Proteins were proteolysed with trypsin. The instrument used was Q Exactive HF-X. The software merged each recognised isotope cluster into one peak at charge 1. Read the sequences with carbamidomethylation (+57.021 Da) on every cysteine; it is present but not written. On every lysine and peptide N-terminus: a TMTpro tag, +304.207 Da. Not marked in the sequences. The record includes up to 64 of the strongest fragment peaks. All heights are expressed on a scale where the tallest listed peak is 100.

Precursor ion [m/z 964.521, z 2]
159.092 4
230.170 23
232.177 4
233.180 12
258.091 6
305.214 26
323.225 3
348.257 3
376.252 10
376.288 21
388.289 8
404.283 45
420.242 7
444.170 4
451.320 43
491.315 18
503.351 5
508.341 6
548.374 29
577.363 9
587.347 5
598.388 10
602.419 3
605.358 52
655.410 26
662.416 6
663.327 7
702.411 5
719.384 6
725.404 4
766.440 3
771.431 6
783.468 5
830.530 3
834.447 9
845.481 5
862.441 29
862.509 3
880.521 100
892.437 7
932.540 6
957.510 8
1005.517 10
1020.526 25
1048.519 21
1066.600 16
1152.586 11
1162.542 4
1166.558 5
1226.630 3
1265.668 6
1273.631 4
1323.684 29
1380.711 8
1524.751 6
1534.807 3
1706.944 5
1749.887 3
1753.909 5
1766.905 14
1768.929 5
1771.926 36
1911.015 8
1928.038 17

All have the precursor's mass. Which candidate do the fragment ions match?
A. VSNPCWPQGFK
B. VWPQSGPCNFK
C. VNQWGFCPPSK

VSNPCWPQGFK, labeled A. Matches (b and y ions) = 16 for A, 4 for B and 3 for C.

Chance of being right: 99%
Peaks accounted for:
159.092  Imm-W
258.091  internal PC
305.214  tag ion
376.288  a1+
404.283  b1+
444.170  internal PCW
451.320  y1+
491.315  b2+
577.363  a3+
587.347  b3-H2O+
598.388  y2+
605.358  b3+
655.410  y3+
702.411  b4+
766.440  y4-NH3+
783.468  y4+
834.447  a5+
862.441  b5+
880.521  y5+
1020.526  a6+
1048.519  b6+
1066.600  y6+
1226.630  y7+
1273.631  b8+
1323.684  y8+
1524.751  y10+
1928.038  prec+